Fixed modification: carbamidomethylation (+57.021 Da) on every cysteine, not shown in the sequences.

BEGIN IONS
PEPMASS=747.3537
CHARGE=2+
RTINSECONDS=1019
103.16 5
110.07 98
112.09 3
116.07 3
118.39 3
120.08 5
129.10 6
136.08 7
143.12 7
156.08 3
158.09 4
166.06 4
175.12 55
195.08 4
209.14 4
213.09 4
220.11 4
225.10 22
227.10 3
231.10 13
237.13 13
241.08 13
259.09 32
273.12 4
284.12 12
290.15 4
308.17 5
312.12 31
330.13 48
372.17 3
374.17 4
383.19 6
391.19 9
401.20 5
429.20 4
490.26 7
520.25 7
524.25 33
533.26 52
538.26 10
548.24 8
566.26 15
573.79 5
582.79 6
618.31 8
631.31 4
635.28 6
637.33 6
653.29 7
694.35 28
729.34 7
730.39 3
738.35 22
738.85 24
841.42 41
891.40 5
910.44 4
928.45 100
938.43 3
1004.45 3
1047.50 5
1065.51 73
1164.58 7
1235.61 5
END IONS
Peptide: EEAVHSFGFVTDR
Conf.: 99%
Runners-up: none in contention
Precursor mass error: -1.2 ppm | Intensity explained: 90% | Bonds covered: 11 of 12 | Protein match: Uncharacterized conserved protein UCP033563 (Cthe_3196, A3DKB2) | Residues: 340-352 | Organism: Acetivibrio thermocellus | Neutral mass: 1492.693 Da
Fragment matches: H immonium = 110.07; R-NH3 immonium = 112.09; F immonium = 120.08; y(1)-NH3 = 158.09; y(1) = 175.12; int(VH-CO) = 209.14; int(HS) = 225.10; a(2) = 231.10; int(VH) = 237.13; b(2)-H2O = 241.08; b(2) = 259.09; y(2)-NH3 = 273.12; y(2) = 290.15; int(AVH) = 308.17; b(3)-H2O = 312.12; b(3) = 330.13; int(HSF) = 372.17; y(3)-NH3 = 374.17; y(3) = 391.19; a(4) = 401.20; b(4) = 429.20; y(4) = 490.26; y(9)-H2O(2+) = 524.25; y(9)(2+) = 533.26; a(5) = 538.26; b(5)-H2O = 548.24; b(5) = 566.26; y(10)-H2O(2+) = 573.79; y(10)(2+) = 582.79; y(11)(2+) = 618.31; b(6)-H2O = 635.28; y(5) = 637.33; b(6) = 653.29; y(6) = 694.35; p-H2O(2+) = 738.35; p-H2O(2+) isotope = 738.85; y(7) = 841.42; y(8)-H2O = 910.44; y(8) = 928.45; b(9) = 1004.45; y(9)-H2O = 1047.50; y(9) = 1065.51; y(10) = 1164.58; y(11) = 1235.61

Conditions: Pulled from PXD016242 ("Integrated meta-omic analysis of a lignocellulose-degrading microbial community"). Cells separated from substrate by centrifugation, bead-beating lysis, SDS-PAGE with each lane cut into 16 slices, in-gel trypsin digestion, C18 desalting; nanoLC-MS/MS on Q Exactive, 90 min gradient, data-dependent top-10, label-free quantification. Conditions of this sample: organism: SEM1b microbial consortium (Ruminiclostridium thermocellum, Coprothermobacter proteolyticus, Methanothermobacter thermautotrophicus and others); material: cells from culture; medium: spruce cellulose medium; time: 18 h. Cleaved with trypsin. Tandem mass spectra were obtained on Q Exactive by means of HCD fragmentation.